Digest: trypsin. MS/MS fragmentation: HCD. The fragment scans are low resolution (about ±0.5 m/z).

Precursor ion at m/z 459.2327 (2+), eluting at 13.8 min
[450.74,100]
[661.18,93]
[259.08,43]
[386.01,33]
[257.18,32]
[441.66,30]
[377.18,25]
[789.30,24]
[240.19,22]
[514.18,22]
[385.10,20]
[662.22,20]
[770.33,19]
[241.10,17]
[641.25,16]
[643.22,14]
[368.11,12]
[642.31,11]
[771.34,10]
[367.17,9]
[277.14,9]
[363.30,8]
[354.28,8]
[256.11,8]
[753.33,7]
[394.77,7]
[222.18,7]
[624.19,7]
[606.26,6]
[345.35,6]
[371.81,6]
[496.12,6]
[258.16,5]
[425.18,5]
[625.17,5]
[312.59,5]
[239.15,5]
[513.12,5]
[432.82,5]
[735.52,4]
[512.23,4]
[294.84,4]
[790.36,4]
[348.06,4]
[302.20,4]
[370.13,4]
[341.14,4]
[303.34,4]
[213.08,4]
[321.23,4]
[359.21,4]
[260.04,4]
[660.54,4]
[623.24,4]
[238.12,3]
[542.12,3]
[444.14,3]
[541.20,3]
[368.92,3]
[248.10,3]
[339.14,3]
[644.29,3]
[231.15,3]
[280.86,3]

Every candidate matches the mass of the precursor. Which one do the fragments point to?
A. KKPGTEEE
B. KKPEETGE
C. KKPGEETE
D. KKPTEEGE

A, sequence KKPGTEEE. Totals of matched b and y ions: 11 for A, 7 for B, 7 for C and 7 for D.

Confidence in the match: firm, 99%
Peak identities:
277.14 → y2+
661.18 → y6+
789.30 → y7+
257.18 → b2+
354.28 → b3+
512.23 → b5+
641.25 → b6+
770.33 → b7+
259.08 → y2-H2O+
643.22 → y6-H2O+
239.15 → b2-H2O+
240.19 → b2-NH3+
623.24 → b6-H2O+
624.19 → b6-NH3+
753.33 → b7-NH3+
644.29 → y6-H2O+ 13C
662.22 → y6+ 13C
771.34 → b7+ 13C
790.36 → y7+ 13C